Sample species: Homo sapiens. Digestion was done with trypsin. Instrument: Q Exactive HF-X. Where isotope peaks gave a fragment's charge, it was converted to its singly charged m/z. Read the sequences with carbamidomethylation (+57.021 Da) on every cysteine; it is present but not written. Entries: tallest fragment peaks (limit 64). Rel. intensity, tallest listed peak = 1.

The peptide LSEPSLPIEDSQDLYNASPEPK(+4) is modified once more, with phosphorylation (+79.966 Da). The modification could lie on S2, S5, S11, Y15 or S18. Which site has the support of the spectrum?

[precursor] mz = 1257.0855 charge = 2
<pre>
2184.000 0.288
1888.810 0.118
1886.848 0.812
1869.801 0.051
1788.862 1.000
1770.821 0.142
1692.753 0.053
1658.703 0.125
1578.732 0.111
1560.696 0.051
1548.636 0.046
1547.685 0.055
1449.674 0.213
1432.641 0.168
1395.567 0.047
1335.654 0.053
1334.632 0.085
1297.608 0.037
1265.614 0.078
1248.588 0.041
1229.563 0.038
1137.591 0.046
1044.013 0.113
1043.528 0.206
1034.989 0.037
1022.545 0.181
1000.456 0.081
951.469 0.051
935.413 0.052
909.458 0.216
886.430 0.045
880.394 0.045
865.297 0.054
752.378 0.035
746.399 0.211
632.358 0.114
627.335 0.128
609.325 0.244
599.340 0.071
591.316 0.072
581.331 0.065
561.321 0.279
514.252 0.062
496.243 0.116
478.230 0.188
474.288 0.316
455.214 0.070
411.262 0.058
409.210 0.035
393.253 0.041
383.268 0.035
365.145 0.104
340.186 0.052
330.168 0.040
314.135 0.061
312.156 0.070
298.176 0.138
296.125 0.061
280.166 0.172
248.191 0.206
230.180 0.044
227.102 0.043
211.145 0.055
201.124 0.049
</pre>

Localized to S11: LSEPSLPIEDS(ph)QDLYNASPEPK(+4). Evidence: y8 at 909.458, y9 at 1022.545 and y11 at 1265.614. Fits S11. Does not fit Y15. With the modification on S11 there is a fit to b6 at 627.335, y12 at 1432.641 and y16 at 1886.848; with it on S5 there is not. The evidence from y5 at 561.321, y7 at 746.399 and y8 at 909.458 fits S11 and not S18.

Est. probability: 99%
Labelled peaks:
201.12	b2
211.15	int. LP
227.10	int. EP
230.18	y2-H2O
248.19	y2
280.17	int. PSL-H2O
296.13	int. SEP-H2O
298.18	int. PSL
312.16	b3-H2O
314.14	int. SEP
330.17	b3
340.19	int. PIE
409.21	b4-H2O
411.26	int. SLPI
455.21	int. PIED
474.29	y4
496.24	b5-H2O
514.25	b5
561.32	y5
599.34	a6
609.33	b6-H2O
627.34	b6
632.36	y6
746.40	y7
909.46	y8
935.41	y16-NH3 2+
951.47	y17-H3PO4 2+
1000.46	y17 2+
1022.55	y9
1034.99	y18-H2O 2+
1043.53	y19-H3PO4 2+
1137.59	y10
1248.59	prec-NH3 2+
1265.61	y11
1334.63	y12-H3PO4
1432.64	y12
1449.67	y13-H3PO4
1547.69	y13
1578.73	y14-H3PO4
1658.70	y14-H2O
1788.86	y16-H3PO4
1869.80	y16-NH3
1886.85	y16
2184.00	y19